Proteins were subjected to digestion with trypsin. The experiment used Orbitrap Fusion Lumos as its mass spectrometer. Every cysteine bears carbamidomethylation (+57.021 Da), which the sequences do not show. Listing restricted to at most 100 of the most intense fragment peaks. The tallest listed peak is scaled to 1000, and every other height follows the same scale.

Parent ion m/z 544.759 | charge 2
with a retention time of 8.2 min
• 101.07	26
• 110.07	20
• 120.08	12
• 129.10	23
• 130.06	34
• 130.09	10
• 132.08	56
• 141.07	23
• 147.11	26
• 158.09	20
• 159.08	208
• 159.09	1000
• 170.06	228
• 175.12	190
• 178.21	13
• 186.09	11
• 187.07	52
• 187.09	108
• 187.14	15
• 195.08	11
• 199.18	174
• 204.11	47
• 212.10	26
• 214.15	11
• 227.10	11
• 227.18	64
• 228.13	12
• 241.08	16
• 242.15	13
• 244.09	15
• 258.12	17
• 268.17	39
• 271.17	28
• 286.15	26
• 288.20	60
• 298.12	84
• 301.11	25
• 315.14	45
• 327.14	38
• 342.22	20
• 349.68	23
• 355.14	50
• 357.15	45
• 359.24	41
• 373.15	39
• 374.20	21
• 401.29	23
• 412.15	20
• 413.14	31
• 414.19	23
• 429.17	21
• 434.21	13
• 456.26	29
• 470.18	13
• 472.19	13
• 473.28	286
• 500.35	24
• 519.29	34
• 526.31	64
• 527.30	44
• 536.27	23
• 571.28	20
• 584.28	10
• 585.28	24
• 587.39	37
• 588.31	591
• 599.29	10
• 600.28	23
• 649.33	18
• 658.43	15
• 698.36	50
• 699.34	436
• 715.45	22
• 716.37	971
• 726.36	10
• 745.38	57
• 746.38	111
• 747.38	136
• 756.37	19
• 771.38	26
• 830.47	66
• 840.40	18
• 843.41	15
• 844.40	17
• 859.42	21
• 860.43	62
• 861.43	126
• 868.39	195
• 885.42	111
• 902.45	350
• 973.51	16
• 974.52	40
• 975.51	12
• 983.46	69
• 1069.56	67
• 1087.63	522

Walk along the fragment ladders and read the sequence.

The 2+ precursor at m/z 544.759 corresponds to a neutral mass of 1087.503 Da.

Here is the y series, read from the C-terminus and starting from water plus a proton (19.018):
y1 175.12: +156.10 = R
y2 288.20: +113.08 = L/I
y3 359.24: +71.04 = A
y4 473.28: +114.04 = N
y5 588.31: +115.03 = D
y6 716.37: +128.06 = Q
y7 902.45: +186.08 = W
Beyond the last y ion, up to the whole peptide (MH+): 186.06 = a mass that would fit W, or A + D, or E + G

b series (read from the N-terminus; start 1.007, a proton):
b ion 187.07: +186.06 = a mass that would fit W, or A + D, or E + G
b ion 373.15: +186.08 = W

Result: [186.06]WQDNALR, incomplete where a mass is shown. Leu and Ile weigh the same, so both are written L.

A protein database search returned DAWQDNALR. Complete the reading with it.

DA weighs 186.064, for the gap of 186.06.
Whole peptide: calculated 1087.505 Da, measured 1087.503.

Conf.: confident, 99%
Fragment matches: {"159.09": "immonium W", "716.37": "y6", "588.31": "y5", "699.34": "y6-NH3", "902.45": "y7", "473.28": "y4", "159.08": "a2", "175.12": "y1", "885.42": "y7-NH3", "288.20": "y2", "187.07": "b2", "355.14": "b3-H2O", "698.36": "y6-H2O", "315.14": "WQ internal", "359.24": "y3", "373.15": "b3", "456.26": "y4-NH3", "271.17": "y2-NH3", "101.07": "immonium Q", "301.11": "DNA internal", "349.68": "y6-H2O²⁺", "429.17": "QDNA internal", "158.09": "y1-NH3", "342.22": "y3-NH3", "571.28": "y5-NH3", "258.12": "AW internal", "244.09": "QD internal", "186.09": "NA internal"}